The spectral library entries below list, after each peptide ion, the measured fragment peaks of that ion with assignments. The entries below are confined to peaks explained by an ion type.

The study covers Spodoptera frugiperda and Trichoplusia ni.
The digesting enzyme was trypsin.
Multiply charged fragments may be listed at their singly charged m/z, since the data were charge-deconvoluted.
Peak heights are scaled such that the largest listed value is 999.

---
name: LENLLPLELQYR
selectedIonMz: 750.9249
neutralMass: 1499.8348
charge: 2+
ms2:
- mz: 136.076
  intensity: 157
  ann: "imm. Y"
- mz: 158.092
  intensity: 22
  ann: "y1-NH3"
- mz: 175.119
  intensity: 138
  ann: "y1"
- mz: 183.149
  intensity: 50
  ann: "int. LP-CO"
- mz: 199.180
  intensity: 49
  ann: "int. LL-CO"
- mz: 200.139
  intensity: 98
  ann: "int. NL-CO"
- mz: 211.144
  intensity: 54
  ann: "int. LP"
- mz: 215.139
  intensity: 173
  ann: "a2"
- mz: 225.122
  intensity: 20
  ann: "b2-H2O"
- mz: 226.083
  intensity: 23
  ann: "int. EN-H2O"
- mz: 227.175
  intensity: 54
  ann: "int. LL"
- mz: 228.134
  intensity: 67
  ann: "int. NL"
- mz: 242.149
  intensity: 18
  ann: "int. LQ"
- mz: 243.133
  intensity: 250
  ann: "b2"
- mz: 244.092
  intensity: 63
  ann: "int. EN"
- mz: 329.182
  intensity: 20
  ann: "a3"
- mz: 339.166
  intensity: 40
  ann: "b3-H2O"
- mz: 340.186
  intensity: 45
  ann: "int. PLE"
- mz: 341.219
  intensity: 54
  ann: "int. NLL"
- mz: 356.218
  intensity: 26
  ann: "int. LEL"
- mz: 357.177
  intensity: 367
  ann: "b3"
- mz: 442.266
  intensity: 89
  ann: "a4"
- mz: 470.259
  intensity: 86
  ann: "b4"
- mz: 579.324
  intensity: 78
  ann: "y4"
- mz: 581.330
  intensity: 23
  ann: "int. PLELQ"
- mz: 708.366
  intensity: 38
  ann: "y5"
- mz: 901.485
  intensity: 48
  ann: "y7-NH3"
- mz: 918.503
  intensity: 999
  ann: "y7"
- mz: 1031.588
  intensity: 168
  ann: "y8"
- mz: 1258.720
  intensity: 55
  ann: "y10"
Reliability: 99%

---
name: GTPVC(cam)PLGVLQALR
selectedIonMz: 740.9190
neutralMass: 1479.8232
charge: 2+
ms2:
- mz: 131.082
  intensity: 17
  ann: "a2"
- mz: 133.043
  intensity: 98
  ann: "imm. C(cam)"
- mz: 159.077
  intensity: 16
  ann: "b2"
- mz: 169.134
  intensity: 301
  ann: "int. PV-CO"
- mz: 175.119
  intensity: 66
  ann: "y1"
- mz: 183.149
  intensity: 22
  ann: "int. PL-CO"
- mz: 197.129
  intensity: 200
  ann: "int. PV"
- mz: 211.144
  intensity: 20
  ann: "int. PL"
- mz: 238.119
  intensity: 99
  ann: "b3-H2O"
- mz: 256.129
  intensity: 34
  ann: "b3"
- mz: 258.090
  intensity: 32
  ann: "int. C(cam)P"
- mz: 327.204
  intensity: 25
  ann: "a4"
- mz: 355.197
  intensity: 25
  ann: "b4"
- mz: 357.159
  intensity: 213
  ann: "int. PVC(cam)"
- mz: 359.240
  intensity: 25
  ann: "y3"
- mz: 367.236
  intensity: 18
  ann: "int. PLGV"
- mz: 371.175
  intensity: 81
  ann: "int. C(cam)PL"
- mz: 487.299
  intensity: 36
  ann: "y4"
- mz: 497.217
  intensity: 45
  ann: "b5-H2O"
- mz: 515.227
  intensity: 14
  ann: "b5"
- mz: 600.383
  intensity: 89
  ann: "y5"
- mz: 699.451
  intensity: 39
  ann: "y6"
- mz: 756.472
  intensity: 201
  ann: "y7"
- mz: 869.556
  intensity: 85
  ann: "y8"
- mz: 949.586
  intensity: 29
  ann: "y9-NH3"
- mz: 966.609
  intensity: 999
  ann: "y9"
- mz: 1126.640
  intensity: 540
  ann: "y10"
- mz: 1225.710
  intensity: 75
  ann: "y11"
- mz: 1322.755
  intensity: 36
  ann: "y12"
Reliability: 99%

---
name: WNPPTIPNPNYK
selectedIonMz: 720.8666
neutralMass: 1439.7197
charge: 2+
ms2:
- mz: 129.102
  intensity: 142
  ann: "y1-H2O"
- mz: 130.086
  intensity: 86
  ann: "y1-NH3"
- mz: 136.076
  intensity: 188
  ann: "imm. Y"
- mz: 147.113
  intensity: 172
  ann: "y1"
- mz: 159.092
  intensity: 362
  ann: "imm. W"
- mz: 167.118
  intensity: 30
  ann: "int. PP-CO"
- mz: 171.113
  intensity: 58
  ann: "int. PT-CO"
- mz: 181.097
  intensity: 133
  ann: "int. PT-H2O"
- mz: 184.108
  intensity: 35
  ann: "int. NP-CO"
- mz: 195.113
  intensity: 49
  ann: "int. PP"
- mz: 199.108
  intensity: 143
  ann: "int. PT"
- mz: 212.103
  intensity: 175
  ann: "int. NP"
- mz: 278.150
  intensity: 60
  ann: "int. PPT-H2O"
- mz: 284.103
  intensity: 455
  ann: "b2-NH3"
- mz: 294.181
  intensity: 109
  ann: "int. PTI-H2O"
- mz: 296.160
  intensity: 123
  ann: "int. PPT"
- mz: 301.129
  intensity: 202
  ann: "b2"
- mz: 312.191
  intensity: 52
  ann: "int. PTI"
- mz: 375.164
  intensity: 63
  ann: "int. PNY"
- mz: 409.245
  intensity: 184
  ann: "int. PPTI"
- mz: 504.247
  intensity: 100
  ann: "y4-NH3"
- mz: 521.272
  intensity: 311
  ann: "y4"
- mz: 586.261
  intensity: 69
  ann: "int. PNPNY"
- mz: 620.340
  intensity: 192
  ann: "int. PPTIPN"
- mz: 635.316
  intensity: 46
  ann: "y5"
- mz: 715.341
  intensity: 79
  ann: "y6-NH3"
- mz: 732.367
  intensity: 934
  ann: "y6"
- mz: 845.451
  intensity: 116
  ann: "y7"
- mz: 946.499
  intensity: 126
  ann: "y8"
- mz: 1043.551
  intensity: 594
  ann: "y9"
- mz: 1122.587
  intensity: 62
  ann: "y10-H2O"
- mz: 1140.605
  intensity: 999
  ann: "y10"
Reliability: 99%

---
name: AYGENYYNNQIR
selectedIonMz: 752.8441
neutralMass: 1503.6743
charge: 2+
ms2:
- mz: 136.076
  intensity: 999
  ann: "imm. Y"
- mz: 158.093
  intensity: 46
  ann: "y1-NH3"
- mz: 159.077
  intensity: 75
  ann: "int. GE-CO"
- mz: 175.119
  intensity: 418
  ann: "y1"
- mz: 187.072
  intensity: 150
  ann: "int. GE"
- mz: 207.113
  intensity: 738
  ann: "a2"
- mz: 216.098
  intensity: 51
  ann: "int. EN-CO"
- mz: 221.092
  intensity: 65
  ann: "int. YG"
- mz: 226.082
  intensity: 45
  ann: "int. EN-H2O"
- mz: 235.108
  intensity: 240
  ann: "b2"
- mz: 244.093
  intensity: 72
  ann: "int. EN"
- mz: 250.119
  intensity: 82
  ann: "int. NY-CO"
- mz: 278.114
  intensity: 66
  ann: "int. NY"
- mz: 288.203
  intensity: 107
  ann: "y2"
- mz: 292.129
  intensity: 178
  ann: "b3"
- mz: 301.115
  intensity: 129
  ann: "int. GEN"
- mz: 350.134
  intensity: 90
  ann: "int. YGE"
- mz: 356.191
  intensity: 43
  ann: "int. NQI"
- mz: 464.178
  intensity: 48
  ann: "int. YGEN"
- mz: 518.187
  intensity: 58
  ann: "b5-NH3"
- mz: 530.306
  intensity: 128
  ann: "y4"
- mz: 627.322
  intensity: 74
  ann: "y5-NH3"
- mz: 644.347
  intensity: 366
  ann: "y5"
- mz: 790.385
  intensity: 65
  ann: "y6-NH3"
- mz: 807.411
  intensity: 659
  ann: "y6"
- mz: 970.475
  intensity: 372
  ann: "y7"
- mz: 1067.491
  intensity: 74
  ann: "y8-NH3"
- mz: 1084.517
  intensity: 418
  ann: "y8"
- mz: 1213.562
  intensity: 68
  ann: "y9"
- mz: 1253.554
  intensity: 90
  ann: "y10-NH3"
- mz: 1270.581
  intensity: 424
  ann: "y10"
Reliability: 99%

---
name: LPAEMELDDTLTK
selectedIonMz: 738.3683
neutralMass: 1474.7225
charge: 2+
ms2:
- mz: 129.102
  intensity: 949
  ann: "y1-H2O"
- mz: 130.086
  intensity: 530
  ann: "y1-NH3"
- mz: 147.113
  intensity: 999
  ann: "y1"
- mz: 183.149
  intensity: 791
  ann: "a2"
- mz: 211.144
  intensity: 635
  ann: "b2"
- mz: 248.161
  intensity: 587
  ann: "y2"
- mz: 282.181
  intensity: 269
  ann: "b3"
- mz: 298.140
  intensity: 957
  ann: "int. PAE"
- mz: 361.243
  intensity: 186
  ann: "y3"
- mz: 411.224
  intensity: 258
  ann: "b4"
- mz: 429.182
  intensity: 384
  ann: "int. PAEM"
- mz: 462.293
  intensity: 360
  ann: "y4"
- mz: 577.321
  intensity: 241
  ann: "y5"
- mz: 692.348
  intensity: 369
  ann: "y6"
- mz: 805.431
  intensity: 563
  ann: "y7"
- mz: 934.472
  intensity: 479
  ann: "y8"
- mz: 1065.512
  intensity: 611
  ann: "y9"
- mz: 1176.549
  intensity: 245
  ann: "y10-H2O"
- mz: 1194.558
  intensity: 591
  ann: "y10"
- mz: 1265.593
  intensity: 838
  ann: "y11"
- mz: 1344.634
  intensity: 149
  ann: "y12-H2O"
- mz: 1362.648
  intensity: 592
  ann: "y12"
Reliability: 99%